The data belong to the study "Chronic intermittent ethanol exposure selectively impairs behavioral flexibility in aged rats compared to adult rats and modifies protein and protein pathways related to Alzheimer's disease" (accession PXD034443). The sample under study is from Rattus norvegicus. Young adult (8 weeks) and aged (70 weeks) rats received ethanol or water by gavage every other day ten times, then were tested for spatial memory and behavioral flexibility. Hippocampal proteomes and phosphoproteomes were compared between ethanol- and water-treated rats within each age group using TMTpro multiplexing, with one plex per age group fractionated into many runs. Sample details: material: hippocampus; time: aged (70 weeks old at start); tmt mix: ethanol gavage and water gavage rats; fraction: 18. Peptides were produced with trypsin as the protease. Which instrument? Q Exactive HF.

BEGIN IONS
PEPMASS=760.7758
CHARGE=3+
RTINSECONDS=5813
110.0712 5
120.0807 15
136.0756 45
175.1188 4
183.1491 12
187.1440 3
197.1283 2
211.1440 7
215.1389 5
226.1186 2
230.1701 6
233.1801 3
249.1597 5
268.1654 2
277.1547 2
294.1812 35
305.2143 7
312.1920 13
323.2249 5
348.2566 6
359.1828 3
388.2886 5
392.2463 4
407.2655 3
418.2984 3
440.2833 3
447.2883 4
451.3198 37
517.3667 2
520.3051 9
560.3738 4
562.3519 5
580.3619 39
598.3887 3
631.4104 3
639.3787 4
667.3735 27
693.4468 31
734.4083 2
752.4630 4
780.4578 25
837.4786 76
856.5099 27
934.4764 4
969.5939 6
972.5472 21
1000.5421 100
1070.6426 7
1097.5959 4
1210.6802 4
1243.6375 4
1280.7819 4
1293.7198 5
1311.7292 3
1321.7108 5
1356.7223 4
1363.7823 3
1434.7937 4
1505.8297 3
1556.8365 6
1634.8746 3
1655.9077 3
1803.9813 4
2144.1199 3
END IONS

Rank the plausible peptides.
1. [TMTpro]-SQFIGYPITLYLEK[TMTpro] (near certain, 99%)

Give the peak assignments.
b6	1000.5421
b5	837.4786
Imm-Y	136.0756
y2	580.3619
y1	451.3198
int(PIT-H2O)	294.1812
y3	693.4468
y4	856.5099
b3	667.3735
b4	780.4578
a6	972.5472
Imm-F	120.0807
int(PIT)	312.1920
int(PI-CO)	183.1491
b2	520.3051
whole tag	305.2143
y6	1070.6426
int(PI)	211.1440
y5	969.5939
int(LY-CO)	249.1597
y2-H2O	562.3519
int(IT)	215.1389
b9-H2O	1293.7198
a3	639.3787
b7	1097.5959
a4	752.4630
b8	1210.6802
b1	392.2463
y8	1280.7819
int(IT-CO)	187.1440
b9	1311.7292
int(LY)	277.1547
int(IT-H2O)	197.1283

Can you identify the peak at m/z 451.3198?
Peak at m/z 451.3198, assigned y1: the last residue (K), charge 1+.

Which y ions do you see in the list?
y1, y2, y3, y4, y5, y6 and y8.